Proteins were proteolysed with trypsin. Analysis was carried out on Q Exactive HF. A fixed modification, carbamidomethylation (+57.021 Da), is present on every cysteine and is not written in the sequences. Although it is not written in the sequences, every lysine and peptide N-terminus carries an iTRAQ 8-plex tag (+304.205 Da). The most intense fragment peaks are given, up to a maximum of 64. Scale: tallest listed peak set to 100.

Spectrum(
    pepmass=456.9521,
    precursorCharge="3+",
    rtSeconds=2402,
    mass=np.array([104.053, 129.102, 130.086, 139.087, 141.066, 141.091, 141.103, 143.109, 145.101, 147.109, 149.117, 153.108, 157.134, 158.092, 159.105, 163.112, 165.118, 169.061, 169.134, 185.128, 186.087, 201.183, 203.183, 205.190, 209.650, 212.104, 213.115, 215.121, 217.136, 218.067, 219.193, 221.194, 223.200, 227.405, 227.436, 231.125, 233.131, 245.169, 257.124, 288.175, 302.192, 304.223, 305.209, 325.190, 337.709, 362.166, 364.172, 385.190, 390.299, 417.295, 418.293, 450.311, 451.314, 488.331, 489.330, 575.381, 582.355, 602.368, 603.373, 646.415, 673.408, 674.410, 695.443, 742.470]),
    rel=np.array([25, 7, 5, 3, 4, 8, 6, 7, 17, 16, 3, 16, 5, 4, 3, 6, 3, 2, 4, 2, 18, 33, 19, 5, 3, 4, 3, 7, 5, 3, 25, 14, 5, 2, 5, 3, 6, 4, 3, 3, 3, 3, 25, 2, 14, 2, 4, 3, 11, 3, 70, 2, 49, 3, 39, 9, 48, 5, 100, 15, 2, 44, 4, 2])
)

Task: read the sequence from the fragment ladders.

The precursor ion (m/z 456.9521, charge 3+) has a neutral mass of 1367.834 Da.

y series read C-terminus first; origin at water plus a proton (19.018):
y1 451.314: +432.296 = K(+304.21)
y2 582.355: +131.041 = M
y3 695.443: +113.088 = L/I
Last y ion to MH+: 673.40 = an unassigned stretch

For the b series, read from the N-terminus and start from a proton (1.007):
b1 418.293: +417.286 = L/I with the terminal +304.21
b2 489.330: +71.037 = A
b3 603.373: +114.043 = N
b4 674.410: +71.037 = A
Delta mass, final b ion to full peptide (MH+ minus water): 676.42 = an unassigned stretch

Spectrum assigned to IANAIMK (calc. 1367.842 Da). The ladders do not distinguish L from I.

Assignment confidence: near certain, 99%
Peaks accounted for: 104.053 -> Imm-M, 157.134 -> internal-AI-CO, 158.092 -> internal-AN-CO, 185.128 -> internal-AI, 186.087 -> internal-AN, 257.124 -> internal-ANA, 305.209 -> cleaved tag, 390.299 -> a1, 418.293 -> b1, 451.314 -> y1, 489.330 -> b2, 575.381 -> a3, 582.355 -> y2, 603.373 -> b3, 646.415 -> a4, 674.410 -> b4, 695.443 -> y3